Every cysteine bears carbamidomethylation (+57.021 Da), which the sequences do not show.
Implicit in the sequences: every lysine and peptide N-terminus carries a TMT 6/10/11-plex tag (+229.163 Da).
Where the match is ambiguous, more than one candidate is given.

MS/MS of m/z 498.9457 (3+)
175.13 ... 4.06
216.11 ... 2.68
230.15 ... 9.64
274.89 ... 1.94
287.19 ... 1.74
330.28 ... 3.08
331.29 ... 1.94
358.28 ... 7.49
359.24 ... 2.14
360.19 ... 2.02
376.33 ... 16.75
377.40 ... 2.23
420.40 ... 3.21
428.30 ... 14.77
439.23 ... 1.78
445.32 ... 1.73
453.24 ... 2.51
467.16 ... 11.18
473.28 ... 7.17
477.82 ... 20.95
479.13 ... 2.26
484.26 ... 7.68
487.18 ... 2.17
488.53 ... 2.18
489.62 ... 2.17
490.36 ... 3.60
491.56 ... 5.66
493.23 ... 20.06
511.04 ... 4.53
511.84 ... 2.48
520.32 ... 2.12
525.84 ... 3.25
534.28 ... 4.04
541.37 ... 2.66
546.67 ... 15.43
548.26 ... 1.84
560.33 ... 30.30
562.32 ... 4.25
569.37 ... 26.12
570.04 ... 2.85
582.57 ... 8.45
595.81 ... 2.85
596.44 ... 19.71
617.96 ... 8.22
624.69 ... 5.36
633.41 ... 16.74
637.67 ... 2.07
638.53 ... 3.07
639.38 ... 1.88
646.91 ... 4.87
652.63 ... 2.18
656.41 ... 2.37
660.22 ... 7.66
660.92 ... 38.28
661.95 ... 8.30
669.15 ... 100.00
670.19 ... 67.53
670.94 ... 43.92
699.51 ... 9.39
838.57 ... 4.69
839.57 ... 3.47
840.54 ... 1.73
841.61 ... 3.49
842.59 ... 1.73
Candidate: TPEVPAGEGPRR
Reliability: 45%
Next best: ENIASLM[Oxidation]DK (5%)
The evidence is split between these peptides.
Marked peaks (first sequence): 175.13 (y1 +R); 420.40 (y8^2+); 656.41 (b4); 660.92 (b11^2+); 467.16 (y4-H2O); 596.44 (y5-H2O); 428.30 (y3 or b2); 582.57 (y11^2+ or b10^2+); 493.23 (precursor-H2O^3+)

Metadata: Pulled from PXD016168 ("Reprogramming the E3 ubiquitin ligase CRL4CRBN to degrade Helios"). Species of origin: Homo sapiens. The study develops small-molecule molecular glues that reprogram the CRL4-CRBN E3 ligase to degrade the Treg transcription factor Helios. Global proteomics in Jurkat cells treated with DMSO (triplicate) or 1 µM of compound ALV1 or ALV2 for 4 hours assesses degradation selectivity, with all conditions multiplexed in one TMT 11-plex pool analysed as 24 fractions. Sample details: run type: fraction series; strain: Jurkat; material: cells; health: T-cell acute lymphoblastic leukemia cell line; time: 4 hours; tmt channels: vehicle (DMSO) x3, ALV1 1 µM, ALV2 1 µM; fraction: 15. Protease: trypsin. Instrument: Orbitrap Fusion Lumos; fragmentation: CID. MS2 resolution: low (0.5 m/z tolerance).